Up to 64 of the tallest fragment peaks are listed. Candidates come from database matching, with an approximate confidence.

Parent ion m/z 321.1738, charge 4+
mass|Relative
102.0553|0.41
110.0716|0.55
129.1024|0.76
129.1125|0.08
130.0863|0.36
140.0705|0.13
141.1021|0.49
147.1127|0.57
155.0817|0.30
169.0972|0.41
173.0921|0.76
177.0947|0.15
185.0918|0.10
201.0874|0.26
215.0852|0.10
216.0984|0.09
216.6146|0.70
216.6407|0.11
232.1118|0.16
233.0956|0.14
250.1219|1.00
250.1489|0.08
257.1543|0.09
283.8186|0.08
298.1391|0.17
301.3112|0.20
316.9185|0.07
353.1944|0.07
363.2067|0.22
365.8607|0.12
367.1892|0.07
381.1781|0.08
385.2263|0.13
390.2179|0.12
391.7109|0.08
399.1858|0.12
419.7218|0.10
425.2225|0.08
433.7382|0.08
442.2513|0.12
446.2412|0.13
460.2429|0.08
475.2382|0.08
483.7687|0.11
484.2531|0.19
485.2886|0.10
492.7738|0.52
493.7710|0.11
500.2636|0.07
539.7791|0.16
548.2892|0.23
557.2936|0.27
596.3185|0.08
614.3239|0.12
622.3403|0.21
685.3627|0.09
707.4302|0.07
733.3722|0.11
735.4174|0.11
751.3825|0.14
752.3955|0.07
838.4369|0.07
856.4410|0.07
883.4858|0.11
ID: PAETNLRHICK - 0.99
PTMs: none
Elemental formula: C54H92N18O16S
Bond coverage: 8 of 10
Precursor neutral mass: 1280.666 Da
Order not shown by the fragments: P1-A2, L6-R7
Interpreted peaks:
147.1127	y1
250.1219	y2
363.2067	y3
500.2636	y4
385.2263	y6(2+)
257.1543	y6(3+)
883.4858	y7
442.2513	y7(2+)
492.7738	y8(2+)
557.2936	y9(2+)
169.0972	b2
298.1391	b3
399.1858	b4
391.7109	b7(2+)
460.2429	b8(2+)
129.1024	y1-H2O
130.0863	y1-NH3
232.1118	y2-H2O
233.0956	y2-NH3
433.7382	y7-NH3(2+)
483.7687	y8-H2O(2+)
548.2892	y9-H2O(2+)
381.1781	b4-H2O
141.1021	a2
316.9185	precursor-NH3(4+)
173.0921	int. AE-CO
201.0874	int. AE
216.0984	int. TN
102.0553	imm. E
110.0716	imm. H
129.1125	imm. R

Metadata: The sample was obtained from Mus musculus. The sample: strain: C57BL/10J; extract: SDS lysate, MED FASP LysC and trypsin digest. Proteins were subjected to digestion with trypsin. For these measurements the instrument was Q Exactive HF and fragmentation was done by HCD.